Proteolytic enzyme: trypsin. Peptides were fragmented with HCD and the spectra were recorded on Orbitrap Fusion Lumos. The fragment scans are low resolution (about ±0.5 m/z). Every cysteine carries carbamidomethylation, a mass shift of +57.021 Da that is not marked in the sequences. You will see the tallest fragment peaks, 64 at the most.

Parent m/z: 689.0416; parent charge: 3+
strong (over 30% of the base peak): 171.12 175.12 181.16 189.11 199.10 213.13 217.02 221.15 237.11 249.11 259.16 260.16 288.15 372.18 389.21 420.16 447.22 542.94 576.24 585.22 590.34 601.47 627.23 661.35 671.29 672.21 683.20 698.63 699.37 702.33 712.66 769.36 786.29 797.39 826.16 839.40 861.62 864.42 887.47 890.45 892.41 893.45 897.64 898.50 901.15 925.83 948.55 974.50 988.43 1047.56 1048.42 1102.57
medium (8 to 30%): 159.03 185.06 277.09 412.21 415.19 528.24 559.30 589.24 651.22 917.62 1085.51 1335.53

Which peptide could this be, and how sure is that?
NTQAILKDTQLHLDDALR
Confidence in the match: secure
Other possibilities: none in contention

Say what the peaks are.
175.12  y1
288.15  y2
589.24  y5
702.33  y6
839.40  y7
712.66  y12++
826.16  y14++
861.62  y15++
925.83  y16++
651.22  y17+++
415.19  b4
528.24  b5
769.36  b7 or y13++
683.20  p-H2O+++

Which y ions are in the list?
y1, y2, y5, y6, y7, y12, y14, y15, y16 and y17.

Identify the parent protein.
Myosin-1 (MYH1, P12882), residues 1649 to 1666.

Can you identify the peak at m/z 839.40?
The signal at m/z 839.40 corresponds to y7, namely the last 7 residues (HLDDALR), charge 1+.